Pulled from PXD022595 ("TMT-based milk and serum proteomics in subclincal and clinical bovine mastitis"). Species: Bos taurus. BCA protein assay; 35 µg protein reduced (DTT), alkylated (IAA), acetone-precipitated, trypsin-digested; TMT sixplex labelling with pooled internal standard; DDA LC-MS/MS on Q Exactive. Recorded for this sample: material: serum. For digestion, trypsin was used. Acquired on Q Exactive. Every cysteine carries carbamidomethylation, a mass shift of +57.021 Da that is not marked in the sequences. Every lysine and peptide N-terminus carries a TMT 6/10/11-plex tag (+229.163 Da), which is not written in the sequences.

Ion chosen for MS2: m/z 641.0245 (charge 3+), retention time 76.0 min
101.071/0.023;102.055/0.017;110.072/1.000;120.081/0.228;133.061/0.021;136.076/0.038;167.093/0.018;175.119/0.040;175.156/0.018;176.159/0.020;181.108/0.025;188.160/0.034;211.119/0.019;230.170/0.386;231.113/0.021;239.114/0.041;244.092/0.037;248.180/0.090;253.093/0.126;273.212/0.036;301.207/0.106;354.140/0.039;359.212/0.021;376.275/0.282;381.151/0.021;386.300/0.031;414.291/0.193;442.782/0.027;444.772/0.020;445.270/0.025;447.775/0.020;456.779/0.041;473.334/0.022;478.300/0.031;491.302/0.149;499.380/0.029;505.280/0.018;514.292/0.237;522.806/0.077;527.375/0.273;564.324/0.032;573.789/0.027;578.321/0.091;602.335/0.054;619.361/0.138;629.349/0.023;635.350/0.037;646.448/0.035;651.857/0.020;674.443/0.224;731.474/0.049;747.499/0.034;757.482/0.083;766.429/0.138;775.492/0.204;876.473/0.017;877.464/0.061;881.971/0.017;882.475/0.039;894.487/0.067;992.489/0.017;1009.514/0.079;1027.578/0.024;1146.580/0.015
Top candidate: ALLFTHDQFQDK (near certain, 99%)
Modified residues: only the fixed ones; Calculated monoisotopic mass: 1920.0511 Da; Precursor mass error: +0.3 ppm; Intensity explained: 86%; Cleavages seen: 11 of 11; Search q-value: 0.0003; Source protein: Adiponectin (ADIPOQ, Q3Y5Z3); Location: 176-187; Species: Bos taurus; Measured neutral mass: 1920.052 Da; Order taken from the database: none
Interpreted peaks: 376.275 -> y1, 491.302 -> y2, 619.361 -> y3, 766.429 -> y4, 894.487 -> y5, 1009.514 -> y6, 1146.580 -> y7, 573.789 -> y7++, 301.207 -> b1, 414.291 -> b2, 527.375 -> b3, 674.443 -> b4, 775.492 -> b5, 456.779 -> b6++, 1027.578 -> b7, 514.292 -> b7++, 578.321 -> b8++, 651.857 -> b9++, 602.335 -> y3-NH3, 876.473 -> y5-H2O, 877.464 -> y5-NH3, 992.489 -> y6-NH3, 757.482 -> b5-H2O, 447.775 -> b6-H2O++, 273.212 -> a1, 386.300 -> a2, 499.380 -> a3, 646.448 -> a4, 747.499 -> a5, 635.350 -> p-NH3+++, 211.119 -> TH-CO internal, 239.114 -> TH internal, 244.092 -> DQ internal, 253.093 -> HD internal, 354.140 -> THD internal, 381.151 -> HDQ internal, 101.071 -> imm(Q), 110.072 -> imm(H), 120.081 -> imm(F), 230.170 -> intact tag